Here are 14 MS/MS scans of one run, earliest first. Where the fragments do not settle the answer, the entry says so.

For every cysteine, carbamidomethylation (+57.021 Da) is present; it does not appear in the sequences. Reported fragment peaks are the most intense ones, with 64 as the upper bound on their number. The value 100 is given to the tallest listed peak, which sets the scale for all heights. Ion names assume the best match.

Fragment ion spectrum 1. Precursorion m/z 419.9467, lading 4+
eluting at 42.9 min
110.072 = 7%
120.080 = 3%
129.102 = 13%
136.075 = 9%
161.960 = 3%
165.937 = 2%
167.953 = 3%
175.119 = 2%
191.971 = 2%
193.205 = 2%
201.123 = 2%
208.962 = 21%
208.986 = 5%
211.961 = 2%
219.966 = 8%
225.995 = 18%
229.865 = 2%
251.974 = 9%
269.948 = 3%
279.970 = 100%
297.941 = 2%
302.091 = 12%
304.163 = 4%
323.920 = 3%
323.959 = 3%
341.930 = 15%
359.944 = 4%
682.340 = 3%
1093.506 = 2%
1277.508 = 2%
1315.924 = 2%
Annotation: no ion series assigned
Peptide candidates: not identified
Neutral mass: 1675.758 Da

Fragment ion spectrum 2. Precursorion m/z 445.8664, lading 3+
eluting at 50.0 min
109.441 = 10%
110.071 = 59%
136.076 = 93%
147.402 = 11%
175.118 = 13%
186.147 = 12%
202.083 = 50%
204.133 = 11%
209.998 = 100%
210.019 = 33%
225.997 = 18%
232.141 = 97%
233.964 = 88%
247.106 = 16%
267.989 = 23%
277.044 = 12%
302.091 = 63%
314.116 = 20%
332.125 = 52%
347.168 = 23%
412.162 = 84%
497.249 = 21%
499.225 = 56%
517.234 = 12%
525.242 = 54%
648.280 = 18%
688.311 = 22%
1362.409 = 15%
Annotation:
y1	175.118
y2	232.141
b3	332.125
b3-H2O	314.116
Peptide candidates:
#1 MAEAVDEDSGVGR	50%
Neutral mass: 1334.577 Da

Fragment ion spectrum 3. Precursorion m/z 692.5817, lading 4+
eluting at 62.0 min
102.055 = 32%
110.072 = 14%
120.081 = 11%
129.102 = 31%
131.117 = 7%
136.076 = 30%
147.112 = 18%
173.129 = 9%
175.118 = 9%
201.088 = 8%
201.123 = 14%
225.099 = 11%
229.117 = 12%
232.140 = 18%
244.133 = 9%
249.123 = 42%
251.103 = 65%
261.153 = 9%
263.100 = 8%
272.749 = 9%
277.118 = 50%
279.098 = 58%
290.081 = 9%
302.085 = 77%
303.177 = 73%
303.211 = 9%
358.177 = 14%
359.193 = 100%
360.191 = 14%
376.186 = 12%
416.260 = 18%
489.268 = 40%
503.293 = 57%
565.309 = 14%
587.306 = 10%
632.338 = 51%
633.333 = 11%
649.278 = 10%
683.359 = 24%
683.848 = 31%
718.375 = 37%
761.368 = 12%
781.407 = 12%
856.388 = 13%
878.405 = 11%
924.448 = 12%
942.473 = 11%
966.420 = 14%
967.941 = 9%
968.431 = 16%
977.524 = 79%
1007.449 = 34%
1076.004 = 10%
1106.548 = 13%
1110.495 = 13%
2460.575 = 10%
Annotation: no ion series assigned
Peptide candidates: unassigned
Neutral mass: 2766.298 Da

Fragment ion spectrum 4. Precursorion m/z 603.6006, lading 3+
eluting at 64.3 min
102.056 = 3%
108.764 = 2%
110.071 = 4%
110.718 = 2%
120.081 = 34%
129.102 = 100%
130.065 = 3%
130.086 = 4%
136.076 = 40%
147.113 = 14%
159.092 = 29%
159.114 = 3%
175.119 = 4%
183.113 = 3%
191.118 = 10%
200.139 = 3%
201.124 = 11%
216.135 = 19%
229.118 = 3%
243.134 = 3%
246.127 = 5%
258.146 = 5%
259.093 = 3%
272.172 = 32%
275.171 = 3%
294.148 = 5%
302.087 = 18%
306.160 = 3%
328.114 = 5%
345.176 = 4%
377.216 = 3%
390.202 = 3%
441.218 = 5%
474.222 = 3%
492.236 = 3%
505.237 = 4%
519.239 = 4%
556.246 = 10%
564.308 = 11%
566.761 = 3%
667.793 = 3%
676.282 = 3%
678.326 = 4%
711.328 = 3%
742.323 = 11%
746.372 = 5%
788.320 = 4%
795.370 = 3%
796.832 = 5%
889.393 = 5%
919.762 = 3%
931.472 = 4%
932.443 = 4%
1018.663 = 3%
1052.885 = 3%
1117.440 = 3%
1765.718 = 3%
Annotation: no ion series assigned
Peptide candidates: not identified
Neutral mass: 1807.780 Da

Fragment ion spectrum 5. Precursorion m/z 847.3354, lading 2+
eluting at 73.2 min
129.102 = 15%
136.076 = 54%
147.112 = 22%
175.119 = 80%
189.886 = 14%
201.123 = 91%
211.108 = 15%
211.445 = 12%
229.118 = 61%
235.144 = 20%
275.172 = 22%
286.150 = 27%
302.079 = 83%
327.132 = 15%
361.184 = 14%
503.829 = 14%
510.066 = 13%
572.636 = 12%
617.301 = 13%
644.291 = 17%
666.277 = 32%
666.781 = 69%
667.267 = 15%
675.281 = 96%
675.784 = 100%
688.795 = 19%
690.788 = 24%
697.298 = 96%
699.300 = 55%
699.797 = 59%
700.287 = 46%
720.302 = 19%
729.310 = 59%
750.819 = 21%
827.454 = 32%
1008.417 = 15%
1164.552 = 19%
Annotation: no ion series assigned
Peptide candidates: none found
Neutral mass: 1692.656 Da

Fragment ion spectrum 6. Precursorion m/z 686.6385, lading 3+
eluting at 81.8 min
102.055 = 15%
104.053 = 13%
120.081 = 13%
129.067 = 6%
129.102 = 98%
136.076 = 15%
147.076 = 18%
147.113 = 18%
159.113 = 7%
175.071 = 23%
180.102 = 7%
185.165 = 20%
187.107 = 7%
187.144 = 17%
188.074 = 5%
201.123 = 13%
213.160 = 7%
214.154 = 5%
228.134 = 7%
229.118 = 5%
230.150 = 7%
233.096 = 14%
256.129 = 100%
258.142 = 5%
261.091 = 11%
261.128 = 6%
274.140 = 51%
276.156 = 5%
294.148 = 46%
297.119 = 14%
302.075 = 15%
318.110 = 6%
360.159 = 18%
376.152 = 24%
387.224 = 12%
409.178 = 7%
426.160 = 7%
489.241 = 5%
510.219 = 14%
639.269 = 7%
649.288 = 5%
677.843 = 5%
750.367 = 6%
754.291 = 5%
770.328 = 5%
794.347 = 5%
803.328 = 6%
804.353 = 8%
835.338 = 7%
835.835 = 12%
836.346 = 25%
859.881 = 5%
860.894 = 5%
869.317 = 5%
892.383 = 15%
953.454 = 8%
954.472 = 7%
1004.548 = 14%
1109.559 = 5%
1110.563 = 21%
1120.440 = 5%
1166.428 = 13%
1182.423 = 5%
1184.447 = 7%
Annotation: no ion series assigned
Peptide candidates: not identified
Neutral mass: 2056.894 Da

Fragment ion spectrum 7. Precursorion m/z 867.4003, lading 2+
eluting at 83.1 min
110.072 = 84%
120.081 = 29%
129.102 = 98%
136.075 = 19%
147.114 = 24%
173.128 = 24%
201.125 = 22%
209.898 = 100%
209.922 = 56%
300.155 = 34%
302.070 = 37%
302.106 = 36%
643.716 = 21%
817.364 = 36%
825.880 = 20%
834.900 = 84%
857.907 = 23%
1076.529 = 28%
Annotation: no ion series assigned
Peptide candidates: no confident match
Neutral mass: 1732.786 Da

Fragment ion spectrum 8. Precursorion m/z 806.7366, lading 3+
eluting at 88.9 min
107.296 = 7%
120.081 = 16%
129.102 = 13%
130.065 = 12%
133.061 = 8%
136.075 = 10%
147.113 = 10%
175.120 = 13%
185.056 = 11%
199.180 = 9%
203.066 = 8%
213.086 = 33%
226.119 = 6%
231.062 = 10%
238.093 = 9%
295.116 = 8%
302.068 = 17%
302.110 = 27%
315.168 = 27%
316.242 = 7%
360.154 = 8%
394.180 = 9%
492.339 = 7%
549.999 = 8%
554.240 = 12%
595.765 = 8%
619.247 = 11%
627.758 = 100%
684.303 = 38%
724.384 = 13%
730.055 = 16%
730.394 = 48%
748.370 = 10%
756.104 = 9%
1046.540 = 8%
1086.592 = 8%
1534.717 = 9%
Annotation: no ion series assigned
Peptide candidates: unassigned
Neutral mass: 2417.188 Da

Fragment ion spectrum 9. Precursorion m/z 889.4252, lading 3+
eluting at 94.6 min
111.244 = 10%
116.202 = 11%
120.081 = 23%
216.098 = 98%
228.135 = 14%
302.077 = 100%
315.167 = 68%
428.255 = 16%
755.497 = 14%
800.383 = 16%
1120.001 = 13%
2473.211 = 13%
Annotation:
y18++	1120.001
b2	216.098
b3	315.167
b4	428.255
int. QV	228.135
F immonium	120.081
Peptide candidates:
#1 SQVIIQFAVNQFEEENEDKENR	60%
Neutral mass: 2665.254 Da

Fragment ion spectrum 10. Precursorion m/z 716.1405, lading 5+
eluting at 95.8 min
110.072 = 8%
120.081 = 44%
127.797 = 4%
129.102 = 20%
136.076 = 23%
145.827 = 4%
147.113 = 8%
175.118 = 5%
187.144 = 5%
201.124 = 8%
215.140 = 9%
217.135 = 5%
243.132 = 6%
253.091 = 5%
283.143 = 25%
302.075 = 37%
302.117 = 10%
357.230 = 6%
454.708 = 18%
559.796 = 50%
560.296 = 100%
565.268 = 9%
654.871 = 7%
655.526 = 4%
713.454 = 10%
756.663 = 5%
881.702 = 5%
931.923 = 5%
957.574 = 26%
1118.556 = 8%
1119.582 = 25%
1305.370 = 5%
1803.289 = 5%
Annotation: no ion series assigned
Peptide candidates: unknown
Neutral mass: 3575.666 Da

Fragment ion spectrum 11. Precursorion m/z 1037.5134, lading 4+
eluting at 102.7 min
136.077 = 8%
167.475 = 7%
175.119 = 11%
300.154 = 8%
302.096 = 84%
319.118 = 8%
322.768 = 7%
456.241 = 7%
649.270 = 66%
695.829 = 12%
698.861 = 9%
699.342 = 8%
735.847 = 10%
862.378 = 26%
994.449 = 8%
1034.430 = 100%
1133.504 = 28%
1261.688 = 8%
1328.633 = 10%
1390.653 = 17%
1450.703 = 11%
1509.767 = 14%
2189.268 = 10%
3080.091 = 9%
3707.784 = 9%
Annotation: no ion series assigned
Peptide candidates: not identified
Neutral mass: 4146.024 Da

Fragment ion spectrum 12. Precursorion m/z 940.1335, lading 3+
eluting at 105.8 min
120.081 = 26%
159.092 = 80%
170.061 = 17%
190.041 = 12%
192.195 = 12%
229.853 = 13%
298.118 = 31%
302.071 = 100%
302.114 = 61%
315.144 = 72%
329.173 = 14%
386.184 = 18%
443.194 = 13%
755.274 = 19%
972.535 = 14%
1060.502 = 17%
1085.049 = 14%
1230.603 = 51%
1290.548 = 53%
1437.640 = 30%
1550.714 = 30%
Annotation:
y12	1290.548
y13	1437.640
y14	1550.714
b2	315.144
b3	386.184
b2-NH3	298.118
F immonium	120.081
W immonium	159.092
Peptide candidates:
#1 WQAVENLGATVVLFGDSYDQAQAHAK	60%
Neutral mass: 2817.379 Da

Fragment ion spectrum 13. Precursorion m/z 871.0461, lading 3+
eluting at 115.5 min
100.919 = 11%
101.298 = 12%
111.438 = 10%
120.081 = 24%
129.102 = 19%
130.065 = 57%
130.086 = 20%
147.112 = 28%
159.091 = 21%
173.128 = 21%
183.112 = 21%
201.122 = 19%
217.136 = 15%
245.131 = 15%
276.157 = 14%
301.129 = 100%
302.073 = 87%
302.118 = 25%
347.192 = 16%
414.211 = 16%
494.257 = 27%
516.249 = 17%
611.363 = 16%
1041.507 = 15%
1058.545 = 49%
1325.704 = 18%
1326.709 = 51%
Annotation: no ion series assigned
Peptide candidates: no peptide assigned
Neutral mass: 2610.116 Da

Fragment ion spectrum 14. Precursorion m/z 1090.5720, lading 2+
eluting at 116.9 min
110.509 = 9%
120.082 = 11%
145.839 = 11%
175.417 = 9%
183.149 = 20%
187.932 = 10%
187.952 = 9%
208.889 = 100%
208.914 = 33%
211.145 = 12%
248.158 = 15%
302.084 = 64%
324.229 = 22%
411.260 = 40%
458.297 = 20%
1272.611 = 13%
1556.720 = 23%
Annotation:
b2	211.145
b3	324.229
b4	411.260
a2	183.149
F immonium	120.082
Peptide candidates:
#1 LPLSCASQIFQLTQELGFK	25%
Neutral mass: 2179.129 Da

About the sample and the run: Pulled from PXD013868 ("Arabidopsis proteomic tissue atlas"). The sample material stems from Arabidopsis thaliana. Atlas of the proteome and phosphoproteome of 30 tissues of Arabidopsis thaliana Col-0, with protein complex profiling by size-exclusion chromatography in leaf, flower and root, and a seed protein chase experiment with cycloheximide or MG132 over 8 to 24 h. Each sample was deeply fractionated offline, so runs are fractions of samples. Experimental condition: strain: Columbia-0; genotype: wild type. The peptides come from proteins digested with trypsin. Instrument = Q Exactive HF; fragmentation = HCD.